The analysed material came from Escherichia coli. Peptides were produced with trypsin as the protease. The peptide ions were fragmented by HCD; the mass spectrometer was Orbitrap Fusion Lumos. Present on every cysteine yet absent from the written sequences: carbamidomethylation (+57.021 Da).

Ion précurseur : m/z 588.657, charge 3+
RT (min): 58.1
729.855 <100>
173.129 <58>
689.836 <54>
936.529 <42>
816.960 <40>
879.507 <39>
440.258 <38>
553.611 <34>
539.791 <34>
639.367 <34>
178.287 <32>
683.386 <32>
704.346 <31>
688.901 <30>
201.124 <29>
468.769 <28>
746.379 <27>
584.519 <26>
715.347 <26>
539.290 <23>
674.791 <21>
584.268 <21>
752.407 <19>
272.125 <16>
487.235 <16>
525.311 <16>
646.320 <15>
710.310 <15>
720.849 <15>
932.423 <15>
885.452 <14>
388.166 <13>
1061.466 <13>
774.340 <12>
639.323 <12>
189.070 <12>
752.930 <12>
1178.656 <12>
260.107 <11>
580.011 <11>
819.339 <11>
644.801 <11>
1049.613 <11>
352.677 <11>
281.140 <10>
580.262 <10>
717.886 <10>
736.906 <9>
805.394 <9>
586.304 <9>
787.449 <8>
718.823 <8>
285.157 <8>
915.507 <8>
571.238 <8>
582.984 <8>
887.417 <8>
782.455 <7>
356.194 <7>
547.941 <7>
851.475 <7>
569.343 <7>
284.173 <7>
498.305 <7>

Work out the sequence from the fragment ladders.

The precursor has m/z 588.657 and charge 3+, which gives a neutral mass of 1762.949 Da.

Reading from the C-terminal end, the y series starts at water plus a proton (19.018):
y2 284.173: +265.155 = possibly H + K
y4 498.305: +214.132 = possibly L/I + T
y5 569.343: +71.038 = A
y6 683.386: +114.043 = N
y7 782.455: +99.069 = V
y8 879.507: +97.052 = P
y9 936.529: +57.022 = G
y10 1049.613: +113.084 = L/I
y11 1178.656: +129.043 = E
From the last y ion up to MH+: 585.30 = a gap that this step does not resolve

The b ions, taken from the N-terminus, build up from a proton (1.007):
b2 189.070: +188.063 = possibly G + M, or S + T
b3 260.107: +71.037 = A
b4 388.166: +128.059 = Q
b5 487.235: +99.069 = V
b6 586.304: +99.069 = V
b7 715.347: +129.043 = E
b9 885.452: +170.105 = possibly A + V, or G + L/I

Combined: [188.063]AQVVELGPVNA[214.132][265.155]. These steps give only the mass of each gap. Leu and Ile weigh the same, so both are written L.

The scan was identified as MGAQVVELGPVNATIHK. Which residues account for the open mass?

188.063: MG, 188.062 by calculation
214.132: TI, 214.132 by calculation
265.155: HK, 265.154 by calculation
Whole peptide: calculated 1762.940 Da, measured 1762.949.

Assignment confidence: firm, 99%
Fragment assignments: b2 189.070 | b3 260.107 | y2 284.173 | internal VNA 285.157 | internal GAQV 356.194 | b4 388.166 | y8++ 440.258 | y9++ 468.769 | b5 487.235 | y4 498.305 | y10++ 525.311 | y5 569.343 | precursor-NH3+++ 582.984 | b6 586.304 | y12++ 639.367 | y6 683.386 | y13++ 688.901 | b7 715.347 | y14++ 752.930 | y7 782.455 | y16++ 816.960 | y8 879.507 | b9 885.452 | y9 936.529 | y10 1049.613 | y11 1178.656